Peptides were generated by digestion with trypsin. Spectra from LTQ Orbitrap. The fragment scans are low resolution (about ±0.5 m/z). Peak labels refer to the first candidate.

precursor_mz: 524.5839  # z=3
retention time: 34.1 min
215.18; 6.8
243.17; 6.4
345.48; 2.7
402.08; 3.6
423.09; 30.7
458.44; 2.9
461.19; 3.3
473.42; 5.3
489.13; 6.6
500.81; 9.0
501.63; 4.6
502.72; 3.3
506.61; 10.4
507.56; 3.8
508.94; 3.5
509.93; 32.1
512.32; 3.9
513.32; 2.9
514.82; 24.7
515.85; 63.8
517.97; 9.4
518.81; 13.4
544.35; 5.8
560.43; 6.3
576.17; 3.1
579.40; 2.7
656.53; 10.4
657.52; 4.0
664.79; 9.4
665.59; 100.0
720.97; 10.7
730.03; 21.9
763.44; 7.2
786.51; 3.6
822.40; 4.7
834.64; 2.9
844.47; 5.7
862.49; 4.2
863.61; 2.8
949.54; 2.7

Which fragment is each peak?
* 215.18 = a2
* 243.17 = b2
* 458.44 = b8++
* 514.82 = b9++
* 518.81 = precursor-H2O+++
* 544.35 = y4
* 579.40 = y9++
* 656.53 = y11-H2O++
* 665.59 = y11++
* 720.97 = y12-H2O++
* 730.03 = y12++
* 949.54 = y7

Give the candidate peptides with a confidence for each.
- LEGDHAYEIYSFK, 99%

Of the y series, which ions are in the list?
y4, y7, y9, y11 and y12.

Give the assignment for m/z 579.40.
That's y9++ at m/z 579.40, in other words the last 9 residues (HAYEIYSFK), charge 2+.

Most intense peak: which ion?
The ion y11++ accounts for m/z 665.59: the last 11 residues (GDHAYEIYSFK), charge 2+.